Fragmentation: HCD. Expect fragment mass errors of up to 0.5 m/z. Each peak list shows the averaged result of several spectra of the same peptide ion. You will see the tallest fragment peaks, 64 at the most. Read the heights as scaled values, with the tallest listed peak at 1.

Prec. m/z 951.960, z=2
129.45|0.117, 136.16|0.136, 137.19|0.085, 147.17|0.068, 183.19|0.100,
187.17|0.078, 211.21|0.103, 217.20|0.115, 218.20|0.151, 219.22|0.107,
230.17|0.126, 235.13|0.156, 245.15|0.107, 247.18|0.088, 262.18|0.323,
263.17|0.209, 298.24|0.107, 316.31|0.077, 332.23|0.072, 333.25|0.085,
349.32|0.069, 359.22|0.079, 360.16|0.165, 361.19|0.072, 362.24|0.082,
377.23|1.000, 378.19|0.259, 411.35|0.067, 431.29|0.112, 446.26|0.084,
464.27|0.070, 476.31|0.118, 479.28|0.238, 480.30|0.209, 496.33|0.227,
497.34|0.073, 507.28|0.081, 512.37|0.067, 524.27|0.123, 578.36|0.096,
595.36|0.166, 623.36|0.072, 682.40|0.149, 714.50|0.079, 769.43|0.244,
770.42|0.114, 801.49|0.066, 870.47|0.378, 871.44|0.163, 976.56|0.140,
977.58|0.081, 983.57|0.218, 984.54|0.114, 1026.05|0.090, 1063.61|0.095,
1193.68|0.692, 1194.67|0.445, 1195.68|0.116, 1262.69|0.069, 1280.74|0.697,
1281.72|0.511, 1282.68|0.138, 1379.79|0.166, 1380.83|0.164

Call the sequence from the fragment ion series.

The precursor m/z of 951.960 at charge 2+ translates to a neutral mass of 1901.905 Da.

For the y series, read from the C-terminus and start from water plus a proton (19.018):
y1 147.17: +128.15 = K/Q
y2 218.20: +71.03 = A
y3 333.25: +115.05 = D
y4 480.30: +147.05 = F
y5 595.36: +115.06 = D
y6 682.40: +87.04 = S
y7 769.43: +87.03 = S
y8 870.47: +101.04 = T
y9 983.57: +113.10 = L/I
y11 1193.68: +210.11 = a gap (could be L/I + P, in either order)
y12 1280.74: +87.06 = S
y13 1379.79: +99.05 = V
From the last y ion to the whole peptide (MH+): 523.12 = a gap, not read here

b ladder from the N-terminus, baseline proton = 1.007:
b2 262.18: +261.17 = a gap (could be F + N, or M(+15.99) + N, in either order)
b3 377.23: +115.05 = D
b4 524.27: +147.04 = F
b5 623.36: +99.09 = V

The steps fix {261.17}DFVS{210.11}LTSSDFDA(K/Q), where a mass stands for residues that they leave open. I and L are not distinguished.

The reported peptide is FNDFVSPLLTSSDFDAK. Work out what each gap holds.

261.17: FN, 261.111 by calculation
210.11: PL, 210.137 by calculation
The whole peptide comes to 1901.905 Da, against 1901.905 measured.

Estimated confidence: 0.99
Fragment ions:
* 147.17 = y1
* 218.20 = y2
* 333.25 = y3
* 480.30 = y4
* 595.36 = y5
* 682.40 = y6
* 769.43 = y7
* 870.47 = y8
* 983.57 = y9
* 1193.68 = y11
* 1280.74 = y12
* 1379.79 = y13
* 262.18 = b2
* 377.23 = b3
* 524.27 = b4
* 623.36 = b5
* 316.31 = y3-NH3
* 578.36 = y5-NH3
* 1262.69 = y12-H2O
* 245.15 = b2-NH3
* 359.22 = b3-H2O
* 360.16 = b3-NH3
* 507.28 = b4-NH3
* 349.32 = a3
* 496.33 = a4
* 378.19 = b3+i
* 770.42 = y7+i
* 871.44 = y8+i
* 984.54 = y9+i
* 1194.67 = y11+i
* 1281.72 = y12+i
* 1380.83 = y13+i